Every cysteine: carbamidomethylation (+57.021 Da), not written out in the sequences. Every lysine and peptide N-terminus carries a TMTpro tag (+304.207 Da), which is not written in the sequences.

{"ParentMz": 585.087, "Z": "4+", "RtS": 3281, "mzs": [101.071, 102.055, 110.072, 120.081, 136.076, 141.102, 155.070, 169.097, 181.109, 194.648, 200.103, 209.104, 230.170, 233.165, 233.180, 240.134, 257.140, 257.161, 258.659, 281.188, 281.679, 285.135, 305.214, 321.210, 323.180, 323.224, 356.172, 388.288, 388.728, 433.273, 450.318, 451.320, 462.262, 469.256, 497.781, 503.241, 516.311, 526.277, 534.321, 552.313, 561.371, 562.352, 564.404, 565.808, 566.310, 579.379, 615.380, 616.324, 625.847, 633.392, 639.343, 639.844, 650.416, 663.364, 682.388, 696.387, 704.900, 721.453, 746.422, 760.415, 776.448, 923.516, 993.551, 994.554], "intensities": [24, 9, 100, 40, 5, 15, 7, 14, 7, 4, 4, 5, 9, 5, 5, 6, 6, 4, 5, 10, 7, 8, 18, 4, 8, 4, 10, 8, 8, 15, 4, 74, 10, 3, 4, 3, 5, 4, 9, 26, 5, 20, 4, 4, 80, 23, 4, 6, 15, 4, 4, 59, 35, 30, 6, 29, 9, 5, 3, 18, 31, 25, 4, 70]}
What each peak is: 451.32 y1+ +K, 579.38 y2+ +Q, 650.42 y3+ +A, 721.45 y4+ +A, 433.27 b1+ +Q, 534.32 b2+ +T, 663.36 b3+ +E, 776.45 b4+ +L, 923.52 b5+ +F, 994.55 b6+ +A, 566.31 b7++ +H, 639.84 b8++ +F, 696.39 b9++ +I, 760.42 b10++ +Q, 561.37 y2-H2O+, 562.35 y2-NH3+, 281.68 y2-NH3++, 633.39 y3-NH3+, 516.31 b2-H2O+, 141.10 int(PA-CO), 169.10 int(PA), 181.11 int(AH-CO), 200.10 int(AQ), 209.10 int(AH), 240.13 int(PAA), 257.14 int(HF-CO), 285.14 int(HF), 356.17 int(FAH), 469.26 int(LFAH), 503.24 int(FAHF), 526.28 int(HFIQ), 101.07 immonium Q, 102.06 immonium E, 110.07 immonium H, 120.08 immonium F, 305.21 intact tag
Candidates:
1. QTELFAHFIQPAAQK (prob. 99%)
Explained intensity: 81% | Cleavages seen: 14 of 14 | Species: Homo sapiens | Precursor neutral mass: 2336.319 Da

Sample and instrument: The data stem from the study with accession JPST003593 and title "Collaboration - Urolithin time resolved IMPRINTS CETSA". Organism(s): Homo sapiens. Experimental condition: strain: HEK293; material: cells; fraction: 18. The protein sample was treated with trypsin for digestion. Precursors were fragmented using HCD; instrument: Q Exactive.